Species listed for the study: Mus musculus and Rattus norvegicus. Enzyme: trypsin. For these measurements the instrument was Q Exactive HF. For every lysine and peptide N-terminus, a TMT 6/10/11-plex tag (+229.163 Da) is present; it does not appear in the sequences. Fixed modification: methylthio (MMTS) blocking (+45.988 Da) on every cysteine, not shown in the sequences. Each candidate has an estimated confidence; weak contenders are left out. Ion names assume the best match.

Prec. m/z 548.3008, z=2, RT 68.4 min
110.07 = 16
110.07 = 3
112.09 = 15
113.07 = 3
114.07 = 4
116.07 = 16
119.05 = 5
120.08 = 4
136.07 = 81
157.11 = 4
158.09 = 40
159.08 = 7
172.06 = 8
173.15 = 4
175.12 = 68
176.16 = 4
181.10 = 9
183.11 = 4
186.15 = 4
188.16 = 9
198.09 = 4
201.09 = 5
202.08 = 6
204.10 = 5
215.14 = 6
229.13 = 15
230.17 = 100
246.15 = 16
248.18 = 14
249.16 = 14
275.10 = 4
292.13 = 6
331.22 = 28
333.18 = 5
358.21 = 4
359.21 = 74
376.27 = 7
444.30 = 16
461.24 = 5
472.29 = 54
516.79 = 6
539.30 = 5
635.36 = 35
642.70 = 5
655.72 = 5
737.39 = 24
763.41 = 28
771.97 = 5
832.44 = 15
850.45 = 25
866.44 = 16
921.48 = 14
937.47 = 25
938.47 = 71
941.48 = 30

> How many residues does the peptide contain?
It contains 7 residues.

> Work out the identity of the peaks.
mz,ion
112.09,immonium R-NH3
136.07,immonium Y
157.11,y1-H2O
158.09,y1-NH3
159.08,internal-SA
175.12,y1
229.13,y2-NH3
230.17,tag ion
246.15,y2
292.13,internal-YQ
331.22,a1
333.18,y3
359.21,b1
444.30,a2
461.24,y4
472.29,b2
539.30,prec-H2O++
635.36,b3
737.39,y6
763.41,b4
832.44,b5-H2O
850.45,b5
921.48,b6

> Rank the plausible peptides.
ELYQSAR - very high, 99%

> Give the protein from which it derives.
Extracellular sulfatase Sulf-1 (Sulf1, Q8K007, Mus musculus), residues 630 to 636 (not unique: other genes encoding it, 1).

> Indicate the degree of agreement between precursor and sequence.
We calculate m/z 548.3034, so the error is -4.8 ppm.

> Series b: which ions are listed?
b1, b2, b3, b4, b5 and b6.